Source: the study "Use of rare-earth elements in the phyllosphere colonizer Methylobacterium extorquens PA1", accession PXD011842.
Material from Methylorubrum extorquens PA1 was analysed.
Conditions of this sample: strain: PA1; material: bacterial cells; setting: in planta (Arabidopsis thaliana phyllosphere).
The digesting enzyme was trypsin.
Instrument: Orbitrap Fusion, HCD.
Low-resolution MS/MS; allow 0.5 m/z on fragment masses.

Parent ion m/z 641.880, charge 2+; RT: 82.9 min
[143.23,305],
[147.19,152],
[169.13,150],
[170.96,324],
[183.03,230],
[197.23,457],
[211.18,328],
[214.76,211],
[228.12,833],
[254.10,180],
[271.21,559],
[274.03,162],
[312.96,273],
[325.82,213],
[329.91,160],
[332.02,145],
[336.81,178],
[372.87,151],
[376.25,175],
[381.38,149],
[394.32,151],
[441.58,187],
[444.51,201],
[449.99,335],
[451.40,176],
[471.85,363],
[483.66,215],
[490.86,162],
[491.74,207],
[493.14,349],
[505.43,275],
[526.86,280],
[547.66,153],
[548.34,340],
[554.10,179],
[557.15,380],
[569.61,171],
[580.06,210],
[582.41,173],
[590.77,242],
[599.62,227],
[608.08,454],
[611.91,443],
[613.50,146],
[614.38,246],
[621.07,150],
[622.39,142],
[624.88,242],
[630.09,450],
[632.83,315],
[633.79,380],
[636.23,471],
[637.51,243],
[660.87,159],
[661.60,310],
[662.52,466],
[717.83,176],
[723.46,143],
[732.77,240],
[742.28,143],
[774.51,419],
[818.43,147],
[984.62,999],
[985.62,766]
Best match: GLGAPLLTWNIK [99%]
Modified residues: none
Backbone bonds with an ion: 9 of 11
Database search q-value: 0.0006
Precursor neutral mass: 1281.745 Da
Stretches of unproven order: W9-I11
Ion assignments: 147.19 -> y1; 661.60 -> y5; 774.51 -> y6; 444.51 -> y7++; 984.62 -> y8; 493.14 -> y8++; 557.15 -> y10++; 613.50 -> y11++; 228.12 -> b3; 622.39 -> b7; 723.46 -> b8; 143.23 -> a2; 271.21 -> a4; 632.83 -> precursor-H2O++; 985.62 -> y8 M+1